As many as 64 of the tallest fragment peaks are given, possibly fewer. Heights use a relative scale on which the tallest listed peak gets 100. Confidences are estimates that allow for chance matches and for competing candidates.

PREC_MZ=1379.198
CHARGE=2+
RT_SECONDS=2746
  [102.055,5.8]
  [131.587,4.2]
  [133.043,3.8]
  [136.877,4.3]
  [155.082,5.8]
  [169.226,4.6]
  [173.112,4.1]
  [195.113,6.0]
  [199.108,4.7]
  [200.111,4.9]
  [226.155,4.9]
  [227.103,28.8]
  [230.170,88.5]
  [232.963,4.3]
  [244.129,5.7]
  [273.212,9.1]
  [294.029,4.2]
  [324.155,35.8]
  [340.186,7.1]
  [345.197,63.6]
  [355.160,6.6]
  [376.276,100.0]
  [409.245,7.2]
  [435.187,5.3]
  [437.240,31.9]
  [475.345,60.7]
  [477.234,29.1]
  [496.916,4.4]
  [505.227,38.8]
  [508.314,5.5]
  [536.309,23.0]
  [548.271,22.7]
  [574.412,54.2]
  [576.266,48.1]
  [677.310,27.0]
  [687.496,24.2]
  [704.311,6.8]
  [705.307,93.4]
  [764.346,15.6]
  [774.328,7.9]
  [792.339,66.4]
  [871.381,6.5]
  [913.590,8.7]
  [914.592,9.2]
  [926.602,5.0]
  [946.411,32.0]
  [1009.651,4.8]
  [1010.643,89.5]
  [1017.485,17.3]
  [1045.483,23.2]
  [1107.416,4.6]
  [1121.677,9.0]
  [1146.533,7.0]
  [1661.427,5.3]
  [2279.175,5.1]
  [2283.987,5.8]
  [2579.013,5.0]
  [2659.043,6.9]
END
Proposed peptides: {"[TMT6plex]-DC[Carbamidomethyl]AESPGVTSC[Carbamidomethyl]PEQPPEIVVK[TMT6plex]": 0.99}
Formula: C112[13C]8H195N27[15N]2O40S2 | Intensity explained: 90% | Species: Mus musculus | Observed mass: 2756.381 Da | Stretches of unproven order: P6-G7, S10-Q14, P16-E17
Labelled peaks:
m/z 376.276: y1
m/z 705.307: b4
m/z 1010.643: y7
m/z 230.170: cleaved tag
m/z 792.339: b5
m/z 345.197: b1
m/z 475.345: y2
m/z 574.412: y3
m/z 576.266: b3
m/z 505.227: b2
m/z 324.155: int. PPE
m/z 946.411: b7
m/z 437.240: int. PPEI
m/z 477.234: a2
m/z 227.103: int. PE
m/z 677.310: a4
m/z 687.496: y4
m/z 1045.483: b8
m/z 536.309: int. PPEIV
m/z 548.271: a3
m/z 1017.485: a8
m/z 764.346: a5
m/z 914.592: y6 isotope
m/z 1121.677: y8-17
m/z 913.590: y6
m/z 774.328: b5-18
m/z 340.186: int. PEI
m/z 1146.533: b9
m/z 355.160: int. PEQ
m/z 871.381: b6-18
m/z 195.113: int. PP
m/z 102.055: immonium E
m/z 155.082: int. PG
m/z 199.108: int. PE-28
m/z 133.043: immonium C(cam)

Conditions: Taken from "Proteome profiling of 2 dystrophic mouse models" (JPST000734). The biological source of the sample is Mus musculus. Sample details: strain: C57BL/6 background; material: tibialis anterior muscle; health: mixed: healthy and Duchenne muscular dystrophy models; time: 80 weeks of age; multiplexed genotypes: wild type, mdx, mdx52 (3 mice each); fraction: IEF fraction 15. Cleavage enzyme: trypsin. Data were collected with HCD fragmentation on Q Exactive.